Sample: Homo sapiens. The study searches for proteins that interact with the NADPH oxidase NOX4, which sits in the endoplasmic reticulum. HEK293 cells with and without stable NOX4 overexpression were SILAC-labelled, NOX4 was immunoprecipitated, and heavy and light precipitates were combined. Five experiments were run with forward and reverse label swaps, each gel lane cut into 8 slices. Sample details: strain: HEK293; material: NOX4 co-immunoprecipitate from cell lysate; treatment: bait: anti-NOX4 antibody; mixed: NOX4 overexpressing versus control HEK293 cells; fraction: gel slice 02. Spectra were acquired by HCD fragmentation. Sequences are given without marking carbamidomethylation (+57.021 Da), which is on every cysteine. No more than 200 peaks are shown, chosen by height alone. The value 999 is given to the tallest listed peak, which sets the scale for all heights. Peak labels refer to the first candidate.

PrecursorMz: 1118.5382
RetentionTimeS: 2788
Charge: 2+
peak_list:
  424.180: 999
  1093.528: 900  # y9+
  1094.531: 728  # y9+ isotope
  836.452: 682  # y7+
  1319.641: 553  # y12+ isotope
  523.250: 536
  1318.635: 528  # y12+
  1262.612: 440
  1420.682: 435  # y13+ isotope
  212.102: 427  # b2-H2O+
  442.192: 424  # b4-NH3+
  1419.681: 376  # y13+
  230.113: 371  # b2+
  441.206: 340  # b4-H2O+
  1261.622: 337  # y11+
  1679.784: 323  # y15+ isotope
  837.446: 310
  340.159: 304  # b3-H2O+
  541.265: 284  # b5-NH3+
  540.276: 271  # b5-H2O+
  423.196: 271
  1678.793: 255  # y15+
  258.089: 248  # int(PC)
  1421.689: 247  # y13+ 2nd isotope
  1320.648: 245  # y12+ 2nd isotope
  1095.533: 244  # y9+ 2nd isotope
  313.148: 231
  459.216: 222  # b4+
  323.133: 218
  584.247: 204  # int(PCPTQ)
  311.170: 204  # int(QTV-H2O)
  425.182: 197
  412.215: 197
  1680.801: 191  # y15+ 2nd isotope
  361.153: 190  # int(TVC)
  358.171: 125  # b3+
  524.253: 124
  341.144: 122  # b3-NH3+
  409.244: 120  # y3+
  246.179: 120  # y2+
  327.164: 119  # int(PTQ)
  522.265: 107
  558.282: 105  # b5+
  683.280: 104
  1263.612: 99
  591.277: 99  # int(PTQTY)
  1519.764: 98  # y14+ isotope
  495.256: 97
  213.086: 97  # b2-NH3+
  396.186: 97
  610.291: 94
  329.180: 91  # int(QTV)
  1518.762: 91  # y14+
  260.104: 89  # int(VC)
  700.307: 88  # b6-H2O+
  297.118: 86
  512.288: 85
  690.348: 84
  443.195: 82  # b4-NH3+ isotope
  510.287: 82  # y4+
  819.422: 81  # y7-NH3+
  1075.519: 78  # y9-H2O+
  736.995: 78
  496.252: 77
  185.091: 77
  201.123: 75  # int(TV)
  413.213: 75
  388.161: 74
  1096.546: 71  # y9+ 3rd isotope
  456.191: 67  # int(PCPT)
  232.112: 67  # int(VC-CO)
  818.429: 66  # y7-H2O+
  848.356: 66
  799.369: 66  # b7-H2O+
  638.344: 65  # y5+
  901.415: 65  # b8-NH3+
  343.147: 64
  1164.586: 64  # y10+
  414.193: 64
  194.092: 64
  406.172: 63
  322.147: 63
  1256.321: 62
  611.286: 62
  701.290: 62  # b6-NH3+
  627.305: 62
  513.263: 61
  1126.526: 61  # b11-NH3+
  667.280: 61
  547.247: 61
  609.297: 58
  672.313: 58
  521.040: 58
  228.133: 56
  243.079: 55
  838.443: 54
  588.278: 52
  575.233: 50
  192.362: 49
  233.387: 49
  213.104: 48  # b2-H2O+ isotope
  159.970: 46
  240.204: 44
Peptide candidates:
#1 QTQTVCVTGPAPCPTQTYVK (near certain)
Formula: C95H154N26O32S2
Calculated mass: 2235.0664 Da
Share of listed intensity explained: 66%
Bond coverage: 15 of 19
Protein match: Protein KPLCE (KPLCE, Q5T750)
Position in protein: 38-57
Organism: Homo sapiens